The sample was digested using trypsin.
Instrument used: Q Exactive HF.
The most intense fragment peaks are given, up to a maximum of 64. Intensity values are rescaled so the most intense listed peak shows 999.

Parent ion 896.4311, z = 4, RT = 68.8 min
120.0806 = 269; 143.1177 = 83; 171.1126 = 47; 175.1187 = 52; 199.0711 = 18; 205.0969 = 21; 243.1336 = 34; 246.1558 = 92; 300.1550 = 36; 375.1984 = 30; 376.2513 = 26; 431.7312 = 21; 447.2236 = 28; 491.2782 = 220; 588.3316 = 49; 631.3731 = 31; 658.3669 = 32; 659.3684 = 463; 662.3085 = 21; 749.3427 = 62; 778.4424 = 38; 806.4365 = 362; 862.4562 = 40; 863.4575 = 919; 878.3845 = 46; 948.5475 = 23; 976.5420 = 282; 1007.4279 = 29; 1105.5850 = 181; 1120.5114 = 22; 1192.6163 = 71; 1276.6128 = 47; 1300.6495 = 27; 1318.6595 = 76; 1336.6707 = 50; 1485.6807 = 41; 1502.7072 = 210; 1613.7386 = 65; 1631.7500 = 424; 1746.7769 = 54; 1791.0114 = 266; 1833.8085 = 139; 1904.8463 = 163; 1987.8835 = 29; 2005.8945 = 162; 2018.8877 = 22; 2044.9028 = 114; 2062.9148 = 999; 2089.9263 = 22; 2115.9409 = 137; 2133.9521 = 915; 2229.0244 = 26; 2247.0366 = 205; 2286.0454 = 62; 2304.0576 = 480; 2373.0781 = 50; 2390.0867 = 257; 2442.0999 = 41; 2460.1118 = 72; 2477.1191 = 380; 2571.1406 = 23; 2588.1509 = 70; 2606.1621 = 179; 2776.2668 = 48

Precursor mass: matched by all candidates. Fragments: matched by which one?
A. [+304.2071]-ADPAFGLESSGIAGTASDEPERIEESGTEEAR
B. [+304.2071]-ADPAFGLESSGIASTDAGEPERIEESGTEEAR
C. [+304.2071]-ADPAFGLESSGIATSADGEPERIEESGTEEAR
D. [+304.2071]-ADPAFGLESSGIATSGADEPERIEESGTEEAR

Answer: A, [+304.2071]-ADPAFGLESSGIAGTASDEPERIEESGTEEAR.

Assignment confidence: high, 99%
Peak labels: [(175.1187, "y1"), (246.1558, "y2"), (375.1984, "y3"), (662.3085, "y6"), (749.3427, "y7"), (878.3845, "y8"), (1007.4279, "y9"), (1120.5114, "y10"), (1276.6128, "y11"), (1502.7072, "y13"), (1631.7500, "y14"), (1746.7769, "y15"), (1833.8085, "y16"), (1904.8463, "y17"), (2005.8945, "y18"), (2062.9148, "y19"), (2133.9521, "y20"), (2247.0366, "y21"), (2304.0576, "y22"), (376.2513, "b1"), (491.2782, "b2"), (588.3316, "b3"), (659.3684, "b4"), (806.4365, "b5"), (863.4575, "b6"), (976.5420, "b7"), (1105.5850, "b8"), (1192.6163, "b9"), (1336.6707, "b11"), (1485.6807, "y13-NH3"), (1613.7386, "y14-H2O"), (1987.8835, "y18-H2O"), (2044.9028, "y19-H2O"), (2115.9409, "y20-H2O"), (2229.0244, "y21-H2O"), (2286.0454, "y22-H2O"), (2373.0781, "y23-H2O"), (2460.1118, "y24-H2O"), (1318.6595, "b11-H2O"), (631.3731, "a4"), (778.4424, "a5"), (948.5475, "a7"), (143.1177, "GL-CO internal"), (171.1126, "GL internal"), (205.0969, "FG internal"), (243.1336, "LE internal"), (300.1550, "GLE internal"), (447.2236, "FGLE internal"), (120.0806, "immonium F")]